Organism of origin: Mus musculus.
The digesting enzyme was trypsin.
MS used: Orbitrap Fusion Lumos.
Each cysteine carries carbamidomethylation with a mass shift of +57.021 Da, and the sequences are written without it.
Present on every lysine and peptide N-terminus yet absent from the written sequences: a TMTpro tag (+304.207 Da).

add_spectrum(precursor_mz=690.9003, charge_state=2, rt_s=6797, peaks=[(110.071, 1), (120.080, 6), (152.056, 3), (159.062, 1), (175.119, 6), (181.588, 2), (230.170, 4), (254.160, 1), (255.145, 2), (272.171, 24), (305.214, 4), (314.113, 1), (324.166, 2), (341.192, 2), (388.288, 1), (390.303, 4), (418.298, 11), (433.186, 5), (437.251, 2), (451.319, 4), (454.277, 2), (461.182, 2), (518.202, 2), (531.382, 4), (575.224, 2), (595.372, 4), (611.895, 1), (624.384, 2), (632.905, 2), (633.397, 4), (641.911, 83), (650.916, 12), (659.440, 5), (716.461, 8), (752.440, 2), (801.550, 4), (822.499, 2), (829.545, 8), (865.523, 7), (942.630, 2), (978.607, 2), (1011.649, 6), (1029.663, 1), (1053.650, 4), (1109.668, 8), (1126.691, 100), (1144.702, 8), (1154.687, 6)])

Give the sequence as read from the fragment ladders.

Precursor (2+) at m/z 690.9003: neutral mass 1379.786 Da.

b series, N-terminal end first, starting from the mass of a proton (1.007):
b1 418.298: +417.291 = L/I with the terminal +304.21
b2 531.382: +113.084 = L/I
b3 659.440: +128.058 = Q
b4 716.461: +57.021 = G
b5 829.545: +113.084 = L/I
b6 942.630: +113.085 = L/I
Last b -> MH+ - H2O (whole peptide): 420.15 = an unread stretch

That gives LLQGLL[420.15]; these steps do not settle the rest. Each L may be isoleucine.

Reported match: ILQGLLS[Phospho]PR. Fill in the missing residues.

S[Phospho]PR weighs 420.152, for the gap of 420.15.
The whole peptide comes to 1379.786 Da, against 1379.786 measured.

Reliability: 99%
Annotated peaks: y1 175.119, y2 272.171, b1 418.298, b2 531.382, b3 659.440, b4 716.461, b5 829.545, b6 942.630, y2-18 254.160, y2-17 255.145, y3-98 341.192, y4-98 454.277, y5-18(2+) 324.166, y6-98 624.384, y7-98 752.440, y8-98 865.523, b7-98 1011.649, a1 390.303, a5 801.550, p-98(2+) 641.911, whole tag 305.214